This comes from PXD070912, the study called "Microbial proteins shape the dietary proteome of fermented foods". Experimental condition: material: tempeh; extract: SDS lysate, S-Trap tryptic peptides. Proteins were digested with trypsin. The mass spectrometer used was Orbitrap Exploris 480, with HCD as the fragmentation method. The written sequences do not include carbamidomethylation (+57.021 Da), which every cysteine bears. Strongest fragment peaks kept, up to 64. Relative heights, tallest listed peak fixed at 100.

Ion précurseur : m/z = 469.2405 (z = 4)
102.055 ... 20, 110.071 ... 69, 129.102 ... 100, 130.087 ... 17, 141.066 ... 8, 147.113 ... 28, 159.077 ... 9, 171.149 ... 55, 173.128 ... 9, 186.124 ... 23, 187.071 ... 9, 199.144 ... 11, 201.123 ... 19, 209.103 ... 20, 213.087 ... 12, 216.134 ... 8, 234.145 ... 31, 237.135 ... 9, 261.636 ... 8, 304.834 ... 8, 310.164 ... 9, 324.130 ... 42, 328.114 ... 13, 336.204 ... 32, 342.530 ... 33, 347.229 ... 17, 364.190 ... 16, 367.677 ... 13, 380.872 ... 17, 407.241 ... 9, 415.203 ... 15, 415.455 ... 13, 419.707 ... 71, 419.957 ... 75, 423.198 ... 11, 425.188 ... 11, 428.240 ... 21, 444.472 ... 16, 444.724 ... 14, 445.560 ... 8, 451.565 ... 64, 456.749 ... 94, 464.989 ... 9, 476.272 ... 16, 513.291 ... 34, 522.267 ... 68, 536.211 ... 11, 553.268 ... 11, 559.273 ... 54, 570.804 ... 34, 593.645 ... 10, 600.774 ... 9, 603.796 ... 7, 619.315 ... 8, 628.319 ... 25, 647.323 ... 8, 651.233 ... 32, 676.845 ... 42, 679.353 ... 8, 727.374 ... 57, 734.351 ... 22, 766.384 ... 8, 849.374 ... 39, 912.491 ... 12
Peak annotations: {"147.113": "y1 +K", "234.145": "y2 +S", "347.229": "y3 +L", "476.272": "y4 +E", "727.374": "y7 +GGH", "364.190": "y7(2+)", "428.240": "y8(2+) +K", "912.491": "y9 +G", "456.749": "y9(2+)", "304.834": "y9(3+)", "513.291": "y10(2+) +L", "342.530": "y10(3+)", "570.804": "y11(2+) +D", "380.872": "y11(3+)", "628.319": "y12(2+) +D", "676.845": "y13(2+) +P", "451.565": "y13(3+)", "559.273": "y16(3+) +HAD", "419.707": "y16(4+)", "444.472": "y17(4+) +V", "199.144": "b2 +VV", "336.204": "b3 +H", "407.241": "b4 +A", "522.267": "b5 +D", "261.636": "b5(2+)", "619.315": "b6 +P", "310.164": "b6(2+)", "734.351": "b7 +D", "367.677": "b7(2+)", "849.374": "b8 +D", "425.188": "b8(2+)", "129.102": "y1-18", "130.087": "y1-17", "216.134": "y2-18", "171.149": "a2", "464.989": "precursor-17(4+)", "159.077": "int(AD-28)", "173.128": "int(LS-28)", "186.124": "int(GK)", "187.071": "int(AD)", "201.123": "int(LS)", "209.103": "int(HA)", "213.087": "int(DP)", "237.135": "int(VH)", "324.130": "int(HAD)", "328.114": "int(DPD)", "423.198": "int(VHAD)", "102.055": "imm E", "110.071": "imm H", "419.957": "y16(4+) M+1", "444.724": "y17(4+) M+1"}
Match: VVHADPDDLGKGGHELSK
Confidence in the match: 99%
Modified residues: none; Molecular formula: C80H128N24O28; Calculated monoisotopic mass: 1872.9330 Da; Cleavages seen: 15 of 17; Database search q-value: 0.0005; Measured neutral mass: 1872.933 Da; Peptide ends: one end was not made by the enzyme